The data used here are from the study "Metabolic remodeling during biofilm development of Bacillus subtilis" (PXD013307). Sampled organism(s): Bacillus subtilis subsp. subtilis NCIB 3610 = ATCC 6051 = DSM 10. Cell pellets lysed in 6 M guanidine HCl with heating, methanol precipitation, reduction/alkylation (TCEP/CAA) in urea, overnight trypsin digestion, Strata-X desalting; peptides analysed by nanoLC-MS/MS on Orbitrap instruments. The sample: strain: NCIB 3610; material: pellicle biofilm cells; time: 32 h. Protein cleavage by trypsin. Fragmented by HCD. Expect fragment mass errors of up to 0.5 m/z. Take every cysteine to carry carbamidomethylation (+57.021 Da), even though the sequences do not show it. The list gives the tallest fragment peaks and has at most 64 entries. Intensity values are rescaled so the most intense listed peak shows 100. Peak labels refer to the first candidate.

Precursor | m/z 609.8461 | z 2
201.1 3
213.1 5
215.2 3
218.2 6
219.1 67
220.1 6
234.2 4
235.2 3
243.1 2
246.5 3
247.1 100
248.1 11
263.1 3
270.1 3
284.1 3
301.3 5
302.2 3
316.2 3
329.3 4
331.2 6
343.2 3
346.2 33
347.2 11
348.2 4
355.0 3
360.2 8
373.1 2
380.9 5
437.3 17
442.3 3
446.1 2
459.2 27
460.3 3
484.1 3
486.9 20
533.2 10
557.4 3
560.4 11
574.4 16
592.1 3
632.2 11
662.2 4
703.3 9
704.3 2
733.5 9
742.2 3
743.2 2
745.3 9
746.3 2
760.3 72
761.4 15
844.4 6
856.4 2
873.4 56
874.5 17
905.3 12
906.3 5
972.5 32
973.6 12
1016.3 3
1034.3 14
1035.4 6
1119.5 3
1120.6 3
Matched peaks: y3 +GRK at 360.2; y5 +DV at 574.4; y6 +E at 703.3; y7 +G at 760.3; y8 +L at 873.4; y8++ at 437.3; y9 +V at 972.5; y9++ at 486.9; y10 +F at 1119.5; y10++ at 560.4; b2 +VF at 247.1; b3 +V at 346.2; y8-NH3 at 856.4; a2 at 219.1; y4 or b4 at 459.2; y6 isotope at 704.3; y7 isotope at 761.4; y8 isotope at 874.5; y9 isotope at 973.6; y10 isotope at 1120.6
Possible sequences: {"VFVLGEDVGRK": 0.99}
Mods: none; Precursor error: +0.7 ppm; Intensity explained: 70%; Bonds covered: 7 of 10; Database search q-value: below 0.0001; Taxon: Bacillus subtilis; Neutral mass: 1217.678 Da; Stretches of unproven order: D7-V8, G9-K11